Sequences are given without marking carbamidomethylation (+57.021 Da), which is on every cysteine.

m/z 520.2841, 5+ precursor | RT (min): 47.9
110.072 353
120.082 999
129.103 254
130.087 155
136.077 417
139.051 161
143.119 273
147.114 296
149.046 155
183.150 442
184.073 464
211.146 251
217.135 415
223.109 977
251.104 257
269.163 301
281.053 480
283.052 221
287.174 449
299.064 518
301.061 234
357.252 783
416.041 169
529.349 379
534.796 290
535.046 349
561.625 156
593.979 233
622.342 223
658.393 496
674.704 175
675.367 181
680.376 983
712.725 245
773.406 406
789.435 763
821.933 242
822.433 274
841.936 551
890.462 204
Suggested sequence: GSGLFPPLFRPQRPHSAQ(deam)EHPLK, probability 30%; or GSGLFPPLFRPQ(deam)RPHSAQEHPLK, probability 25%; or GSGLFPPLFRPQRPHSAQEHPLK as its M+1 isotope, probability 5%
Fragment annotation, assuming the first: 120.082 is Imm-F; 680.376 is y17+++; 357.252 is y3; 184.073 is b3-H2O; 110.072 is Imm-H; 147.114 is y1; 129.103 is y1-H2O; 712.725 is y18+++; 130.087 is y1-NH3

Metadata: The sample is from Homo sapiens. The protease used was trypsin. The experiment used HCD for fragmentation.